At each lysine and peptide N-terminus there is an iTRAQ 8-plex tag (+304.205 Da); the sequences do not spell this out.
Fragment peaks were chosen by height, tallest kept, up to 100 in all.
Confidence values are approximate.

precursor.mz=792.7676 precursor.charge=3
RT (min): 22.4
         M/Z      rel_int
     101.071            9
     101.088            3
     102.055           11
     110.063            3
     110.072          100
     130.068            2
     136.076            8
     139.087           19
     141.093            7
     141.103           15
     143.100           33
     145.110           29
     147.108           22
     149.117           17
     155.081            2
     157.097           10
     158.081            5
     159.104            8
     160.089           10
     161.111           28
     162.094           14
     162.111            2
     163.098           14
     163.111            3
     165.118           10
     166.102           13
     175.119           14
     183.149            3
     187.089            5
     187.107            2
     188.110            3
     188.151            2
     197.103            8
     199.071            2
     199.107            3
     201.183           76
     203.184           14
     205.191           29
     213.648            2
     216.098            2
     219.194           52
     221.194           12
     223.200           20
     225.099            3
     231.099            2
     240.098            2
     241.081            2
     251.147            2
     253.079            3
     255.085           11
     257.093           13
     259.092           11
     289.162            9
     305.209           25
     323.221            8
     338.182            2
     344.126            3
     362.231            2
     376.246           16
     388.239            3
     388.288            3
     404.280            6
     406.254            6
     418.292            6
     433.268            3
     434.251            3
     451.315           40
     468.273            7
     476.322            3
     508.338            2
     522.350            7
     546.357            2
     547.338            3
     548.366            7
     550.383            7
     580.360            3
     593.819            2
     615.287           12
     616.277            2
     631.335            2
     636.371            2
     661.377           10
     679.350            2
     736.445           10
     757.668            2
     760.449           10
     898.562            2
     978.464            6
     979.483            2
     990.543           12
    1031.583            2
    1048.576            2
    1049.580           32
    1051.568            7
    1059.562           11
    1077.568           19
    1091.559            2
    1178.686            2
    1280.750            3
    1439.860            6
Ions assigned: 451.315 [y1], 550.383 [y2], 736.445 [y4], 1049.580 [y7], 376.246 [b1], 433.268 [b2], 546.357 [b3], 661.377 [b4], 760.449 [b5], 990.543 [b7], 1077.568 [b8], 1059.562 [b8-H2O], 338.182 [int(SHL)], 102.055 [immonium E], 110.072 [immonium H], 305.209 [whole tag]
Best match: AGIDVTESHLPTDGEVK 99%
Mods: only the fixed ones
Calculated mass: 2375.2794 Da
Precursor mass error: +0.7 ppm
Intensity explained: 30%
Cleavages seen: 11 of 16
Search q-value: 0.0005

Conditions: Origin (species): Acanthochromis polyacanthus. Sample conditions: material: whole brain; time: juvenile, 5 weeks old; extract: protein, tryptic peptides, SCX fractionated; mixed channels: control and elevated CO2 (short-term, long-term, inter-generational) for sensitive and tolerant parental phenotypes. Cleavage enzyme: trypsin. These spectra were measured on Q Exactive HF.